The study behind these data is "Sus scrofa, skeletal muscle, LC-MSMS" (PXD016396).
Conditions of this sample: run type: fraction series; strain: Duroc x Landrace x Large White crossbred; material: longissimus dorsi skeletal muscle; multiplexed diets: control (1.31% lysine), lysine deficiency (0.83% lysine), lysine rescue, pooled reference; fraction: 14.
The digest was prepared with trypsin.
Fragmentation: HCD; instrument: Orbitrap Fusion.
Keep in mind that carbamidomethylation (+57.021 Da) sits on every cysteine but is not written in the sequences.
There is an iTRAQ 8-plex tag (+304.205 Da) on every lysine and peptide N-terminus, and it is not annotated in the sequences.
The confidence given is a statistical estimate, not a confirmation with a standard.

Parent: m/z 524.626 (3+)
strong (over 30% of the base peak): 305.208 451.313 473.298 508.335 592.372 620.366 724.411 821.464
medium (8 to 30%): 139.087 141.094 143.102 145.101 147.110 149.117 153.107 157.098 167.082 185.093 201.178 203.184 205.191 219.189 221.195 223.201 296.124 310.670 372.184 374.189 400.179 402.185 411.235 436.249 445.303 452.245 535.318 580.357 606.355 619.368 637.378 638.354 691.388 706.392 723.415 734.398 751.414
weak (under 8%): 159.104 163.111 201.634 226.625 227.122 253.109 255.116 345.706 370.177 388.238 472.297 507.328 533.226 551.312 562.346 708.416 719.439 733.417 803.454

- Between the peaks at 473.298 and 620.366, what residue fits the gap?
  Peak-to-peak difference 147.068; matches phenylalanine (F), residue mass 147.068.

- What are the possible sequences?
  PAFMPSEGK
Probability: 0.99
Close rivals: none

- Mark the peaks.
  {"y1": 451.313, "y2": 508.335, "y3": 637.378, "y4": 724.411, "y5": 821.464, "y5++": 411.235, "b2": 473.298, "b3": 620.366, "b4": 751.414, "y3-H2O": 619.368, "y4-H2O": 706.392, "y5-H2O": 803.454, "a2": 445.303, "a3": 592.372, "a4": 723.415, "internal PS-CO": 157.098, "internal PS-H2O": 167.082, "internal PS": 185.093}